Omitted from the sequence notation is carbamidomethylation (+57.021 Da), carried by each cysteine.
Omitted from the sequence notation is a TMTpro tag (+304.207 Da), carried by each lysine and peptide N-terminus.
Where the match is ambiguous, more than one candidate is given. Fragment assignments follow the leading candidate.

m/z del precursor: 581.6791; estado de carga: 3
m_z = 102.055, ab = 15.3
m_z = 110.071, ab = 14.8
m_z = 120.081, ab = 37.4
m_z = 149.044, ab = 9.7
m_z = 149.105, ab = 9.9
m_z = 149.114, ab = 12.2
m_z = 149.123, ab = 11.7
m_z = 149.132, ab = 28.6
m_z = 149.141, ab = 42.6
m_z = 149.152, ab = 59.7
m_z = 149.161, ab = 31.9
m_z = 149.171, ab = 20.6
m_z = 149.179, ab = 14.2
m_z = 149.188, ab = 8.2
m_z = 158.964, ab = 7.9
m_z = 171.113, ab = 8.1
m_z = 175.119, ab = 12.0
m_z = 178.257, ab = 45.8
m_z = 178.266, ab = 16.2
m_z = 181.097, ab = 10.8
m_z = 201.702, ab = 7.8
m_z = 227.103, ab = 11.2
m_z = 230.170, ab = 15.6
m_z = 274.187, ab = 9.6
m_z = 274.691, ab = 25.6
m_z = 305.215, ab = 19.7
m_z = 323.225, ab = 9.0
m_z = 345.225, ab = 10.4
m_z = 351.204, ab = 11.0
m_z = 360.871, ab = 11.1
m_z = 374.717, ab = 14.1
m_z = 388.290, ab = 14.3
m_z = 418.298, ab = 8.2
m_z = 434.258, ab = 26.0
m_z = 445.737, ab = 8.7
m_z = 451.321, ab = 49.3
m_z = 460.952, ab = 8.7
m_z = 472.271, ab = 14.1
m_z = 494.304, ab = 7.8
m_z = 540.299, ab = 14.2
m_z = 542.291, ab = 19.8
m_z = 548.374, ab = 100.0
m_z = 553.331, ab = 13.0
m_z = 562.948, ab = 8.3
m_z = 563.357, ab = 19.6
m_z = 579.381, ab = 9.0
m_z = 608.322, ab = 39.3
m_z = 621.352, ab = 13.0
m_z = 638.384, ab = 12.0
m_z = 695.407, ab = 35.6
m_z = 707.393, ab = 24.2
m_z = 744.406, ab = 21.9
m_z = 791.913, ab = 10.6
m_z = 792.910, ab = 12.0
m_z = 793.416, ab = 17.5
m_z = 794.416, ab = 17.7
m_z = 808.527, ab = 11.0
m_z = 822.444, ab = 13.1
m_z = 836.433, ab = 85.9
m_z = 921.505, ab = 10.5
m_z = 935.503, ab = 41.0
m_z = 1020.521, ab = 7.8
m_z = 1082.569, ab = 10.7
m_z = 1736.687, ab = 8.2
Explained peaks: 451.321 [y1 +K]; 548.374 [y2 +P]; 274.691 [y2++]; 808.527 [y4 +FL]; 608.322 [b3 +STD]; 707.393 [b4 +V]; 836.433 [b5 +E]; 935.503 [b6 +V]; 1082.569 [b7 +F]; 102.055 [imm E]; 120.081 [imm F]; 305.215 [cleaved tag]
Peptide: STDVEVFLPK - confident
Bond coverage: 7 of 9; Protein match: Leukocyte elastase inhibitor (Serpinb9, O08797); Location: 262-271; Protein's organism: Mus musculus; Order not shown by the fragments: S1-D3

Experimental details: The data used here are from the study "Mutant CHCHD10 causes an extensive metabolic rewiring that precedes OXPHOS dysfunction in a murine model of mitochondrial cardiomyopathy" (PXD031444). The specimen is from Mus musculus. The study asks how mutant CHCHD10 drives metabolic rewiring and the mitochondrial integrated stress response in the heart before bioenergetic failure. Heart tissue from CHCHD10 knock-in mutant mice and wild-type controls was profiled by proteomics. Experimental condition: material: heart. Cleaved with trypsin. Tandem mass spectra were obtained on Orbitrap Fusion Lumos by means of HCD fragmentation.